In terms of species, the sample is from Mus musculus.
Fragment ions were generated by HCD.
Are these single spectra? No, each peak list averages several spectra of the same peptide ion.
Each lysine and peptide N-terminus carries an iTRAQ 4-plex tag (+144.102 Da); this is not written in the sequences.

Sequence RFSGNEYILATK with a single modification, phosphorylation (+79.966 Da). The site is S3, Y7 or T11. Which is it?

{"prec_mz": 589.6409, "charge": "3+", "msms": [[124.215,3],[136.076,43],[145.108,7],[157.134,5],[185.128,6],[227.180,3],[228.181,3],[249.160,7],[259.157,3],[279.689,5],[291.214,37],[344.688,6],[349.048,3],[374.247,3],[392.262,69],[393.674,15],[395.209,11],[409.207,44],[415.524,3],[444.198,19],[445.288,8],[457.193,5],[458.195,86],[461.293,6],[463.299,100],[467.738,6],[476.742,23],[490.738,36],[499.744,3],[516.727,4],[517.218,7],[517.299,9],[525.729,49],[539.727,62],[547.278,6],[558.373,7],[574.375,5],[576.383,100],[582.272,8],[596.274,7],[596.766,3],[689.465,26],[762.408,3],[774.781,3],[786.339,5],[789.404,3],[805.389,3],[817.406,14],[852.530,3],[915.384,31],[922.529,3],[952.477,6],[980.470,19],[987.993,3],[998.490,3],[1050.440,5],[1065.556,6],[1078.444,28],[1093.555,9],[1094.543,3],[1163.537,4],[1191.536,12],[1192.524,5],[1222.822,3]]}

The position is S3, as in RFS[Phospho]GNEYILATK. The signal assigned to b5(2+) at 393.674, b6(2+) at 458.195 and b6 at 915.384 is compatible with S3 and not with Y7. Supporting ion data: b6(2+) at 458.195, y3 at 463.299 and y4 at 576.383. Fit: S3, not T11.

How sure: confident
Ion assignments:
ion	m/z
y1	291.214
y2	392.262
y3	463.299
y4	576.383
y5	689.465
y6	852.530
b5	786.339
b5(2+)	393.674
b6	915.384
b6(2+)	458.195
b7	1078.444
b7(2+)	539.727
b8	1191.536
b8(2+)	596.274
y2-18	374.247
y3-18	445.288
y4-18	558.373
y4-18(2+)	279.689
b3-98	517.299
b3-98(2+)	259.157
b5-98(2+)	344.688
b6-98	817.406
b6-98(2+)	409.207
b7-98	980.470
b7-98(2+)	490.738
b8-98	1093.555
b8-98(2+)	547.278
a7	1050.440
a8	1163.537
int. LA-28	157.134
int. LA	185.128
immonium Y	136.076
whole tag	145.108
b8(2+)+i	596.766
b8-98+i	1094.543
b8+i	1192.524